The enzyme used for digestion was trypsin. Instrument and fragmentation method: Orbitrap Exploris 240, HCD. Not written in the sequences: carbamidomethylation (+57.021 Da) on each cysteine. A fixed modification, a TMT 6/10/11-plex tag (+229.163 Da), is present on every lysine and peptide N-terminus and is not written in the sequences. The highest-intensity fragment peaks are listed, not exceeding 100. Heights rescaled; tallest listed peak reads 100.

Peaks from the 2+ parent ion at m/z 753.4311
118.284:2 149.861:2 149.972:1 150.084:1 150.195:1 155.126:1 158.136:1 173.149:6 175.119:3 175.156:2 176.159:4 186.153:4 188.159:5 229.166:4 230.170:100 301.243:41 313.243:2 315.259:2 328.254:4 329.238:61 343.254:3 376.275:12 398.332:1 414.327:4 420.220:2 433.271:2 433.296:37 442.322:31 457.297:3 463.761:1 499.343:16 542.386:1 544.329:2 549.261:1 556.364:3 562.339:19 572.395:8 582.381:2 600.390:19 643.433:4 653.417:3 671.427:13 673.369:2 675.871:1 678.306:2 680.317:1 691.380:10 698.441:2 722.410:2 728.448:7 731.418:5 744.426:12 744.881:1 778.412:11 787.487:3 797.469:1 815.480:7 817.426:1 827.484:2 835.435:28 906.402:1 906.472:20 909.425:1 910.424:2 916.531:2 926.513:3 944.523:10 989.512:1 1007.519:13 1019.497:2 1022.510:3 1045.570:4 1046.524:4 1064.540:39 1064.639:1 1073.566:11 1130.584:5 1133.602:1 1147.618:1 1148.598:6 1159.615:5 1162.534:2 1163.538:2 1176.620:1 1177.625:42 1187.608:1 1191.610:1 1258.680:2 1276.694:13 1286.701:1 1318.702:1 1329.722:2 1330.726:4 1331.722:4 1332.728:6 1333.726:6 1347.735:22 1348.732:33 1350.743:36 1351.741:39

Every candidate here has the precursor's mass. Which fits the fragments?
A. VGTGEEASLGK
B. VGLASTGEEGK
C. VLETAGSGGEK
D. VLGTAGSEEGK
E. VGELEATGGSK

Option D: VLGTAGSEEGK.

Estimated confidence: confident, 99%
Annotation: 230.170 tag ion | 301.243 a1 | 329.238 b1 | 376.275 y1 | 414.327 a2 | 433.296 y2 | 442.322 b2 | 499.343 b3 | 544.329 y3-H2O | 562.339 y3 | 572.395 a4 | 582.381 b4-H2O | 600.390 b4 | 643.433 a5 | 653.417 b5-H2O | 671.427 b5 | 673.369 y4-H2O | 691.380 y4 | 728.448 b6 | 744.426 precursor-H2O²⁺ | 778.412 y5 | 787.487 a7 | 797.469 b7-H2O | 815.480 b7 | 817.426 y6-H2O | 835.435 y6 | 906.472 y7 | 916.531 a8 | 926.513 b8-H2O | 944.523 b8 | 989.512 y8-H2O | 1007.519 y8 | 1045.570 a9 | 1046.524 y9-H2O | 1064.540 y9 | 1073.566 b9 | 1130.584 b10 | 1159.615 y10-H2O | 1177.625 y10